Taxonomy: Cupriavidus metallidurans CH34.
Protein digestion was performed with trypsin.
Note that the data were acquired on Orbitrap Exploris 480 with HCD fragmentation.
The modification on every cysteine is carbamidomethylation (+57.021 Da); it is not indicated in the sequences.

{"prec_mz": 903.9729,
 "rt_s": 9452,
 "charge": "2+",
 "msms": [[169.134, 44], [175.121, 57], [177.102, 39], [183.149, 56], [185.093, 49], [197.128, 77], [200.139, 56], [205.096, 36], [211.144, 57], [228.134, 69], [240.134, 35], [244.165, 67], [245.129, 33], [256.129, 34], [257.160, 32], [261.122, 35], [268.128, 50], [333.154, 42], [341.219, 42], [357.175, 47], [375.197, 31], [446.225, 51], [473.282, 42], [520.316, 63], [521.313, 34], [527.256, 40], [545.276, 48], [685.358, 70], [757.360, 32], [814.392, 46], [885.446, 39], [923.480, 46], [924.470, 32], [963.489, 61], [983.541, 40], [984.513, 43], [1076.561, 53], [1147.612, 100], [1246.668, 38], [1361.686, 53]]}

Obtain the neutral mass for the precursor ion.
By the relation M = (m/z − 1.00728) × 2, M is 1805.931 Da.

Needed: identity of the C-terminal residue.
It is arginine (R).

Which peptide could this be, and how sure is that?
GFQLDVALFQALEAER
Match confidence: 99%

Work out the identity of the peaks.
[(175.121, "y1+"), (177.102, "a2+"), (205.096, "b2+"), (333.154, "b3+"), (357.175, "int(QLD)"), (375.197, "y3+"), (963.489, "y8+"), (1076.561, "y9+"), (1147.612, "y10+"), (1246.668, "y11+"), (1361.686, "y12+")]

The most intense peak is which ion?
Identity of m/z 1147.612: y10+ - the last 10 residues (ALFQALEAER), charge 1+.

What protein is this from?
Serine--tRNA ligase (serS, Q1LQJ5), residues 22 to 37.